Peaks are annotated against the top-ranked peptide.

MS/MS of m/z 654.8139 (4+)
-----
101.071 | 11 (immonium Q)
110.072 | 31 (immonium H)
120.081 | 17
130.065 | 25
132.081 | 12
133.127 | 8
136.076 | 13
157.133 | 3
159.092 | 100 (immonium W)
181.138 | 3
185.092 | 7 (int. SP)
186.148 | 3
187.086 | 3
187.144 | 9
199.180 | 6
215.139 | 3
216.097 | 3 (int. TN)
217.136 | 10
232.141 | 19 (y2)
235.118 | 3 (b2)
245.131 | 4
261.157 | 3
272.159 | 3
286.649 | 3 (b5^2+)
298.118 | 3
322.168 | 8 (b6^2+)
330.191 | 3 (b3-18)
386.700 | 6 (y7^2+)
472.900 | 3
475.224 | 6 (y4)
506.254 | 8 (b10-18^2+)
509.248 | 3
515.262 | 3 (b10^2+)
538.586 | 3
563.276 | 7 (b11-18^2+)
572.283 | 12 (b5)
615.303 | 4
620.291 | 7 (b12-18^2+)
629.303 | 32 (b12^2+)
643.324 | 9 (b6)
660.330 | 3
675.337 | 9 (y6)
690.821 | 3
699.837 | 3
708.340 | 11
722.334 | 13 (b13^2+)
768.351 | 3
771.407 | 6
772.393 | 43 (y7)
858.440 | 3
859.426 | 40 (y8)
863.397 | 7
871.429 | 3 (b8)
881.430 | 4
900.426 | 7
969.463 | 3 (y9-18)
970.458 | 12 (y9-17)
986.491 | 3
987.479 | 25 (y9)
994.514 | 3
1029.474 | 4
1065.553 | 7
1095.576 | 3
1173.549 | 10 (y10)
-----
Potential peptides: {"HPISHAIDGTNNWWQSPSIQN(+0.98)GR": 0.95}
Modified residues: deamidation on N21; Chemical formula: C114H166N36O36; Theoretical neutral mass: 2615.2265 Da; Error: -0.0 ppm; Explained intensity: 67%; Species: Homo sapiens; Measured neutral mass: 2615.226 Da; Residues the ladder does not order: H1-P2, I3-H5, I7-D8, G9-T10, S18-I19, Q20-N21, G22-R23

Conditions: Organism: Homo sapiens. The sample: material: cultured cells; method: SILAC triplex (light, medium, heavy), Q Exactive HCD DDA; mixed cell types: embryonic stem cells, embryonic stem cell-derived MSC, bone marrow-derived MSC; extract: chromatin-bound protein fraction; fraction: 5. Digestion enzyme: trypsin. Fragmentation mode: HCD.